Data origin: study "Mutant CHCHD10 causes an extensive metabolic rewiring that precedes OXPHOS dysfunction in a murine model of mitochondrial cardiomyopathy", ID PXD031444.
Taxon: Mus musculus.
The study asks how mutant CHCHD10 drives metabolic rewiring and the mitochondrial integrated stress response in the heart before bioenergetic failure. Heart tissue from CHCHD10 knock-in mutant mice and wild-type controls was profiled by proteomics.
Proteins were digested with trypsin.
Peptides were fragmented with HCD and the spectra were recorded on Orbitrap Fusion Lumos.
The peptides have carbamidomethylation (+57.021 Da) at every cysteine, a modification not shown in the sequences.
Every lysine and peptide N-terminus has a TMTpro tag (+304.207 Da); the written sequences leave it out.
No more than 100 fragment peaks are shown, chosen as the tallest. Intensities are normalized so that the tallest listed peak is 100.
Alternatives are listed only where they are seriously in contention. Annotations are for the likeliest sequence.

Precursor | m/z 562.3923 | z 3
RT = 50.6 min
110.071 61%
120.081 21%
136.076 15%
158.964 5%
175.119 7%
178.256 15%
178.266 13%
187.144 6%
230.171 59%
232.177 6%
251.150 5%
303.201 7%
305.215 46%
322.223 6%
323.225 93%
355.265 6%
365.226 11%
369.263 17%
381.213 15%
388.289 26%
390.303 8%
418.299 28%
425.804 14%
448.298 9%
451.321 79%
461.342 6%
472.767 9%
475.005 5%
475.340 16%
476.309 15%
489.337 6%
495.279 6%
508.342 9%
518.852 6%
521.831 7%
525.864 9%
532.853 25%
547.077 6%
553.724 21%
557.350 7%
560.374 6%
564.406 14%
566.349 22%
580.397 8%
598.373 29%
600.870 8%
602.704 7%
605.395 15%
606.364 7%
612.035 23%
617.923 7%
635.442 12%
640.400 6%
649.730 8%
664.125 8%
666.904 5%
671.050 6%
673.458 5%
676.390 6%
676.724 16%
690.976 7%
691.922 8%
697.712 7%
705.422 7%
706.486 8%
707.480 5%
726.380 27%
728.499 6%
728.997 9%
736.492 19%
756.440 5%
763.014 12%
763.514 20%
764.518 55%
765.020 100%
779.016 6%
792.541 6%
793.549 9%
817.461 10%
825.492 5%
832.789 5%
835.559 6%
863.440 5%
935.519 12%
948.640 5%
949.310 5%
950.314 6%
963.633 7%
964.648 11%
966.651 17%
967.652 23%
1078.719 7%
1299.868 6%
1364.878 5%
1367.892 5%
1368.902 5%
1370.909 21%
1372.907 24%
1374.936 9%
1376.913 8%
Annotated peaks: 451.321 y1, 305.215 tag ion, 736.492 y4, 369.263 b1 2+, 475.340 b3 2+, 564.406 y2, 425.804 b2 2+, 635.442 y3, 525.864 b4 2+, 617.923 b6 2+, 835.559 y5, 948.640 y6
Putative peptide: KLVTAIK
Confidence: 0.90
Modifications: only the fixed ones
Chemical formula: C60[13C]21H144N12[15N]6O18
Monoisotopic mass: 1684.1433 Da
Share of listed intensity explained: 17%
Bonds covered: 6 of 6
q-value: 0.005
Source protein: Selenoprotein W (Selenow, P63300)
Measured neutral mass: 1684.155 Da
Order not fixed by the main ion series: none